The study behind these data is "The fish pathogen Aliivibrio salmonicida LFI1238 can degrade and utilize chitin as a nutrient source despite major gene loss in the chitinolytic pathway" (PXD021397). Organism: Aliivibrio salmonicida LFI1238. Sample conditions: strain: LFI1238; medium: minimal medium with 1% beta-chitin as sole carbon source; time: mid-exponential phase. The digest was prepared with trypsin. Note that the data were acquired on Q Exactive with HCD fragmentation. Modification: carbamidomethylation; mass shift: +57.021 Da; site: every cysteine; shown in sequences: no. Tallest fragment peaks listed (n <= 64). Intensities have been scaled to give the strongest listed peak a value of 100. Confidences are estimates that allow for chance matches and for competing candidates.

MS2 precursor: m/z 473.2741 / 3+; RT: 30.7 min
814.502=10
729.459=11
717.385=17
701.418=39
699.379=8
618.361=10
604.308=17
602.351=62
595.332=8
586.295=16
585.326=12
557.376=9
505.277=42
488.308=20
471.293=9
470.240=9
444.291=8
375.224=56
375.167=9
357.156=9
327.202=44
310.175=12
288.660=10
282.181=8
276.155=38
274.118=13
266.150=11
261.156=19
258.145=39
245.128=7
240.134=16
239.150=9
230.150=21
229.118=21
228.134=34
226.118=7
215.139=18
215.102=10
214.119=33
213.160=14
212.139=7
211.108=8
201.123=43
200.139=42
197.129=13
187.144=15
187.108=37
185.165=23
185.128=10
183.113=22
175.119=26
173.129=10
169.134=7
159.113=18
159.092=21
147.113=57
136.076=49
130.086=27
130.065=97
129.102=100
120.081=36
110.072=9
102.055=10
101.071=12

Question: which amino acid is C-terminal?
Lysine (K).

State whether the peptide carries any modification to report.
No, none.

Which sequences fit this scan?
TKSWTLVNIVEK
Estimated confidence: 0.99

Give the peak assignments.
imm. E: 102.055
y1-H2O: 129.102
y1-NH3: 130.086
y1: 147.113
b2-H2O: 212.139
b2: 230.150
y2-H2O: 258.145
y2: 276.155
LVN internal: 327.202
SWT-H2O internal: 357.156
SWT internal: 375.167
y3: 375.224
y4: 488.308
y5-NH3: 585.326
b5-H2O: 586.295
y5: 602.351
b5: 604.308
b6-H2O: 699.379
y6: 701.418
y7: 814.502

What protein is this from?
Small ribosomal subunit protein uS17 (rpsQ, B6EPT4), residues 70 to 81.